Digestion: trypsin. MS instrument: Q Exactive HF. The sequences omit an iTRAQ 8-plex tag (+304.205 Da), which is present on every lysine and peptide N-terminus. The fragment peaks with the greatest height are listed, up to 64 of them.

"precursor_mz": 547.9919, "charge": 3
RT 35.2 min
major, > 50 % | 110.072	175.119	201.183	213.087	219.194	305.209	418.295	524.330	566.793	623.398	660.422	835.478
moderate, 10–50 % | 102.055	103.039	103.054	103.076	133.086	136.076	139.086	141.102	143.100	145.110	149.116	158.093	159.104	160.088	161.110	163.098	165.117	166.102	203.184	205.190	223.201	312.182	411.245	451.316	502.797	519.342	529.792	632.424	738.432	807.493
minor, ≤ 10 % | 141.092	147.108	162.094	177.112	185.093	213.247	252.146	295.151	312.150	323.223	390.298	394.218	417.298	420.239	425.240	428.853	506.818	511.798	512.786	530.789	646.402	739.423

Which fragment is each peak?
175.119 is y1, 411.245 is y3, 524.330 is y4, 623.398 is y5, 738.432 is y6, 835.478 is y7, 418.295 is b1, 660.422 is b3, 807.493 is b4, 158.093 is y1-NH3, 295.151 is y2-NH3, 394.218 is y3-NH3, 390.298 is a1, 519.342 is a2, 632.424 is a3, 185.093 is PD-CO internal, 213.087 is PD internal, 425.240 is PDVL internal, 102.055 is E immonium, 110.072 is H immonium

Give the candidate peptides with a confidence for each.
#1 LELFPDVLVHR | 0.99

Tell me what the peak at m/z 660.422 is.
The m/z 660.422 peak is b3, meaning the first 3 residues (LEL), charge 1+.

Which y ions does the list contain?
y1, y3, y4, y5, y6 and y7.

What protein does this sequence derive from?
E3 ubiquitin-protein ligase HERC2 (A0A3Q1EB96), residues 2742 to 2752.

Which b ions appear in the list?
b1, b3 and b4.